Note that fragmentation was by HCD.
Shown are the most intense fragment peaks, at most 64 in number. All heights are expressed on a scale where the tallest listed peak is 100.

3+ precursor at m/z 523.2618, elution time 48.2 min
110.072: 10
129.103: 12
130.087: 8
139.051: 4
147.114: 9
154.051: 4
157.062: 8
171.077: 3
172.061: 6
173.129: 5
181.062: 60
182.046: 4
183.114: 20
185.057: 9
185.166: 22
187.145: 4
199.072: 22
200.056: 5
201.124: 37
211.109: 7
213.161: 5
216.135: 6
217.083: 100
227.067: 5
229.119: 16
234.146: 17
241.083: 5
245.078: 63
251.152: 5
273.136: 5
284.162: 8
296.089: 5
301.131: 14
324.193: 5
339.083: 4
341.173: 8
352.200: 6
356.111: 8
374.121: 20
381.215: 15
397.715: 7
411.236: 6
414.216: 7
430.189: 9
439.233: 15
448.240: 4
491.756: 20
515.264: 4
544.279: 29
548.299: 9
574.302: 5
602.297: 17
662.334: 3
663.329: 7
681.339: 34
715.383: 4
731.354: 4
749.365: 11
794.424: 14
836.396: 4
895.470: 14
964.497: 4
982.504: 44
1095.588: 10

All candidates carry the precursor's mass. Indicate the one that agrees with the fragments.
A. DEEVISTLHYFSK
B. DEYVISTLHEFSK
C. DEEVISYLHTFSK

A, which is DEEVISTLHYFSK. Matched b and y ions per candidate: 16 for A, 4 for B and 11 for C.

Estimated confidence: 99%
Peak identities:
147.114: y(1)
234.146: y(2)
381.215: y(3)
544.279: y(4)
681.339: y(5)
341.173: y(5)^2+
794.424: y(6)
397.715: y(6)^2+
895.470: y(7)
448.240: y(7)^2+
982.504: y(8)
491.756: y(8)^2+
1095.588: y(9)
548.299: y(9)^2+
245.078: b(2)
374.121: b(3)
129.103: y(1)-18
130.087: y(1)-17
216.135: y(2)-18
663.329: y(5)-18
439.233: y(7)-18^2+
964.497: y(8)-18
227.067: b(2)-18
356.111: b(3)-18
217.083: a(2)
173.129: internal IS-28
183.114: internal IS-18
185.166: internal VI-28
201.124: internal IS
211.109: internal EV-18
213.161: internal VI
229.119: internal EV
251.152: internal LH
273.136: internal HY-28
301.131: internal HY
352.200: internal TLH
414.216: internal LHY
515.264: internal TLHY
110.072: imm. H